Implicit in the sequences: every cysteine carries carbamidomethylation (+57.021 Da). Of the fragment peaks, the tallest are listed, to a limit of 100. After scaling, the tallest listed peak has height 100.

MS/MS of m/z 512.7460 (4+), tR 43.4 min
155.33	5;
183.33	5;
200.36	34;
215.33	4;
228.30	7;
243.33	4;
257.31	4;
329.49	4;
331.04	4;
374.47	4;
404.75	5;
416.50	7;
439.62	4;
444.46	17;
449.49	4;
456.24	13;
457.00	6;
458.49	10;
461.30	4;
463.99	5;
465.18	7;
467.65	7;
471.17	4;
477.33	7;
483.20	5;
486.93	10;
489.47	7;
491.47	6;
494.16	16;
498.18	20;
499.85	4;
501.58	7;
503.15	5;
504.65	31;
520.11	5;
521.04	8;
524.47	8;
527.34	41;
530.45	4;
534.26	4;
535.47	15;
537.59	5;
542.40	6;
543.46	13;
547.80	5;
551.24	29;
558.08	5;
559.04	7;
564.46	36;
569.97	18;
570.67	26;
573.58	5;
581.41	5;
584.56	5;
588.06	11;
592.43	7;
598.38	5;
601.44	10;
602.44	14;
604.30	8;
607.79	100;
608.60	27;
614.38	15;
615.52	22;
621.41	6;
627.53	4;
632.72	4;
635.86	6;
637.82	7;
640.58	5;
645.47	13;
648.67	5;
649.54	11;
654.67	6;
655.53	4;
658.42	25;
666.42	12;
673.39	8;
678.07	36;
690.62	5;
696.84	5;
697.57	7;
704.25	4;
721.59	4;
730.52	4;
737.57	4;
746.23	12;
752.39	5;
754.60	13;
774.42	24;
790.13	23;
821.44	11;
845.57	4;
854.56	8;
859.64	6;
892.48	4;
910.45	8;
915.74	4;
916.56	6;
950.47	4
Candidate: NILESHGLDASHCTPSGPR, 99%
Mods: only the fixed ones
Monoisotopic mass: 2046.9541 Da
Error: +0.4 ppm
Bond coverage: 10 of 18
Stretches of unproven order: L3-E4, L8-D9, A10-S11, T14-R19
Ion assignments: 614.38: y6, 774.42: y7, 456.24: y8^2, 535.47: y10^2, 649.54: y12^2, 678.07: y13^2, 746.23: y14^2, 498.18: y14^3, 790.13: y15^2, 527.34: y15^3, 607.79: y17^3, 645.47: y18^3, 200.36: a2, 666.42: a6

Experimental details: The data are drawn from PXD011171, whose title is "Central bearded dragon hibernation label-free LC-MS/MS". Sample source (organism): Pogona vitticeps. Proteolytic enzyme: trypsin. The instrument was Orbitrap Fusion Lumos. Fragments were measured at unit resolution, so match them within 0.5 m/z.